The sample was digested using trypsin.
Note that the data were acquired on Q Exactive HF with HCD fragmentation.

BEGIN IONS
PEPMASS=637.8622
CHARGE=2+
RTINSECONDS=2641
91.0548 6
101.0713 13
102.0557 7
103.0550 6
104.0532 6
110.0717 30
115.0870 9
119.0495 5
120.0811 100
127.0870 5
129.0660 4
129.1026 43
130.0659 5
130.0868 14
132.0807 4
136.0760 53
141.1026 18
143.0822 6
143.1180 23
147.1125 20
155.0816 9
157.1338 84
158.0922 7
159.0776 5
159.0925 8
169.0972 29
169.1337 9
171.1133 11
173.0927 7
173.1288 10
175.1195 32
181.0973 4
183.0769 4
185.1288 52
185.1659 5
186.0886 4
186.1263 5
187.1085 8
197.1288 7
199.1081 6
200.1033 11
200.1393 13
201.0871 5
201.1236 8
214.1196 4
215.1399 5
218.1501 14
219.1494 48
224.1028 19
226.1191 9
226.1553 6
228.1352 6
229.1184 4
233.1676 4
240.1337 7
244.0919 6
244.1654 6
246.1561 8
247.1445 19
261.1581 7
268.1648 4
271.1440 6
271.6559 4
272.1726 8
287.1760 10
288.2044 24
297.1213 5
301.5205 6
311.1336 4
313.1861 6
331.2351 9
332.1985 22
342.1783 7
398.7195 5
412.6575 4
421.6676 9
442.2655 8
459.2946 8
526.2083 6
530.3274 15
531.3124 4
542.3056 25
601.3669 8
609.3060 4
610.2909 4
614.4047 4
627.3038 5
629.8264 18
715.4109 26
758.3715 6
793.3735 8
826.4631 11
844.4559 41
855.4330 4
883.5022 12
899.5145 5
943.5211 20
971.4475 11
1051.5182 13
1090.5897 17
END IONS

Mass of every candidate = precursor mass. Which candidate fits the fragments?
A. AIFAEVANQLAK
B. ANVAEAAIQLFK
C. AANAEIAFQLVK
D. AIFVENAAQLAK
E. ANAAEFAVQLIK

It's D: AIFVENAAQLAK.

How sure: very high
Peak assignments: imm(Q) = 101.0713, imm(E) = 102.0557, imm(F) = 120.0811, y1-18 = 129.1026, y1-17 = 130.0868, y1 = 147.1125, a2 = 157.1338, b2 = 185.1288, y2-18 = 200.1393, y2-17 = 201.1236, y2 = 218.1501, AQL internal = 313.1861, y3 = 331.2351, b3 = 332.1985, y4-17 = 442.2655, y4 = 459.2946, y5 = 530.3274, y6 = 601.3669, y7 = 715.4109, y8 = 844.4559, y9 = 943.5211, y10 = 1090.5897